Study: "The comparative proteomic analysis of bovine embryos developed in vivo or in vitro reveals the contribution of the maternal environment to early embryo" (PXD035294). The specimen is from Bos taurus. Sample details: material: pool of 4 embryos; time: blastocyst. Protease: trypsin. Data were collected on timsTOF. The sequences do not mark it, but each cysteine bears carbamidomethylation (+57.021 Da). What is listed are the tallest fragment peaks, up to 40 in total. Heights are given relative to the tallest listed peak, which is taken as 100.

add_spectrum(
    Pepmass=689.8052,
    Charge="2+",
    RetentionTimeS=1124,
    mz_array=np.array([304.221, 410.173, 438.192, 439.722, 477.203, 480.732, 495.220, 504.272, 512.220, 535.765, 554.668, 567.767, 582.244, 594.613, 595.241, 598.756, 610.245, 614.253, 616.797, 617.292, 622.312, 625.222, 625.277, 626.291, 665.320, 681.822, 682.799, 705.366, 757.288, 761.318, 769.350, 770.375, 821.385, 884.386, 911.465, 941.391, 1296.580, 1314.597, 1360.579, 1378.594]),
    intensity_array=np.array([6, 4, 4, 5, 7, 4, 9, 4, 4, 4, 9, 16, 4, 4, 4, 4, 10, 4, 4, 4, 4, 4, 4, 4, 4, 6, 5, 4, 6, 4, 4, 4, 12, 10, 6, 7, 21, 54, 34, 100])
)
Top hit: EDLHDM[+15.9949]LASM[+15.9949]GK
Probability: 99%
Formula: C55H91N15O22S2
Mass error: +3.9 ppm
Bonds covered: 6 of 11
Source protein: Myosin light chain 9 (MYL9, Q1LZF9)
What each peak is: 477.203 is b4-H2O, 495.220 is b4, 535.765 is y10-CH4SO²⁺, 567.767 is y10²⁺, 610.245 is b5, 622.312 is y6, 625.277 is y11²⁺, 757.288 is b6, 769.350 is y7, 884.386 is y8, 941.391 is b8, 1378.594 is p